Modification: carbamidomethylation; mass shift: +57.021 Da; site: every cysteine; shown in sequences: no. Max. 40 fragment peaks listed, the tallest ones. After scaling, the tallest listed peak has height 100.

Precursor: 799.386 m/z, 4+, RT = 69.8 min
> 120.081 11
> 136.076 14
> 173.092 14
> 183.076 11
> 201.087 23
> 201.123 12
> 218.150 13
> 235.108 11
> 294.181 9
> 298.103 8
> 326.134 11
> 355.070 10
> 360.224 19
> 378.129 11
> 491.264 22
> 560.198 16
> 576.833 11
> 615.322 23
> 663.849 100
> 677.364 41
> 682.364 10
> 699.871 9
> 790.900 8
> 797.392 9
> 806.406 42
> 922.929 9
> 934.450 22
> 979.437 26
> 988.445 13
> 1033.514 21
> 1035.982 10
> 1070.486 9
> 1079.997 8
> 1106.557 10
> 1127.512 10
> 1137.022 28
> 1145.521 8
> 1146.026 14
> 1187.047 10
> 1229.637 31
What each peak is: y(2) +AK (218.150); y(4) +AA (360.224); y(5) +M (491.264); y(7) +SV (677.364); y(8) +E (806.406); y(11) +SNV (1106.557); b(2) +EA (201.087); b(16)²⁺ (988.445); b(19)²⁺ +LSN (1145.521); y(2)-NH3 (201.123); b(2)-H2O (183.076); b(3)-H2O (298.103); b(5)-H2O (560.198); b(16)-H2O²⁺ (979.437); b(17)-H2O²⁺ (1035.982); b(18)-NH3²⁺ (1079.997); a(2) (173.092); internal YA (235.108); internal DFD (378.129); F immonium (120.081); Y immonium (136.076); b(19)²⁺ 13C (1146.026)
Likeliest peptide: EADFDILEWRVDHYADLSNVESVMAAAK
Certainty: 0.90
Other possibilities: none in contention
Theoretical neutral mass: 3193.5026 Da
Backbone bonds with an ion: 9 of 27
Source protein: 3-dehydroquinate dehydratase (aroD, P05194)
Organism: Escherichia coli
Neutral mass: 3193.515 Da
Order taken from the database: E1-A2, D3-D16, S18-N19, S22-V23, A27-K28

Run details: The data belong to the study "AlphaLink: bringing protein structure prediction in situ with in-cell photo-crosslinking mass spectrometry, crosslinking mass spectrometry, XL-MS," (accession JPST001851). The sample was sourced from Escherichia coli. Sample details: run type: fraction series; strain: K12; material: cells; treatment: photo-leucine labelling and in-cell UV crosslinking; dose: 0.75 mM photo-leucine; time: 22 h growth; medium: M9 minimal medium with 0.2% glucose; extract: membrane fraction, crosslinked peptides enriched by SCX and SEC; fraction: SCX18_SEC6. Digestion of the proteins employed trypsin. Spectra were acquired on Orbitrap Fusion Lumos.